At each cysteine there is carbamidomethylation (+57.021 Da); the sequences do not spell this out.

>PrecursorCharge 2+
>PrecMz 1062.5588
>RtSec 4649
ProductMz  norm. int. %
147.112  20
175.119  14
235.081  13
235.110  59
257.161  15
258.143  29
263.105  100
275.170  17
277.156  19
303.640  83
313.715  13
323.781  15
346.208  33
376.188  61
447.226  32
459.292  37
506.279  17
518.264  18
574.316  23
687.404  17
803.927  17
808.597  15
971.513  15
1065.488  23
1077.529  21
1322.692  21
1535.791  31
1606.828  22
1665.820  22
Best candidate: M(+31.99)VLAAAGGVEHQQLLDLAQK
Certainty: 0.90
Theoretical neutral mass: 2123.1045 Da | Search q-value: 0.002 | Protein: Cytochrome b-c1 complex subunit 1, mitochondrial (UQCRC1, P31930) | Residues: 229-248 | Organism: Homo sapiens
Annotation: 263.11 b2, 376.19 b3, 235.11 a2, 459.29 y4, 346.21 y3, 447.23 b4, 258.14 y2-NH3, 574.32 y5, 1665.82 b16, 1322.69 y11, 147.11 y1, 518.26 b5, 687.40 y6, 275.17 y2, 803.93 y15²⁺, 257.16 y2-H2O

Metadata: Species listed for the study: Caenorhabditis elegans and Homo sapiens. The digest was prepared with trypsin. Mass spectrometer Q Exactive HF, fragmentation HCD.